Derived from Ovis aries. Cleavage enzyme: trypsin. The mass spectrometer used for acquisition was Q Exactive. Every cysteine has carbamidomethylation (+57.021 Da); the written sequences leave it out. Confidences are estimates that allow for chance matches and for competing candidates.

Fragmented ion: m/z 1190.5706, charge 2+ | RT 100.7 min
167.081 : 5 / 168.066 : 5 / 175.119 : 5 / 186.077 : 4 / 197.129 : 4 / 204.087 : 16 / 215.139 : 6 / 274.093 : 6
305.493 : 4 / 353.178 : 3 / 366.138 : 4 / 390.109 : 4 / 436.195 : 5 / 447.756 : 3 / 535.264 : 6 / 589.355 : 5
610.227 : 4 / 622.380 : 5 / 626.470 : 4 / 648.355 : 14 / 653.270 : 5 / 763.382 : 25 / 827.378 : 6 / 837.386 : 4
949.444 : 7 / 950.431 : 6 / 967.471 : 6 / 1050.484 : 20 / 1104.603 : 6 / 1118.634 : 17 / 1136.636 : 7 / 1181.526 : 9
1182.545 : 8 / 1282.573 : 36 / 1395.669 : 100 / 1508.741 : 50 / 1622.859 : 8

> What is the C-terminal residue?
Arginine, symbol R.

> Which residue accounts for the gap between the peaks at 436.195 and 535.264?
The gap is 99.069, which matches valine (V), residue mass 99.068.

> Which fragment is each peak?
175.12 [y1 +R], 436.20 [y3 +CT], 535.26 [y4 +V], 648.36 [y5 +I], 763.38 [y6 +D], 949.44 [y8 +AD], 1050.48 [y9 +T], 1181.53 [y10 +M], 1282.57 [y11 +T], 1395.67 [y12 +L], 1508.74 [y13 +I], 967.47 [b9-H2O], 215.14 [a2]

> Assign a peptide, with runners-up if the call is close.
ELTNDGELILTMTADDIVCTR, 99%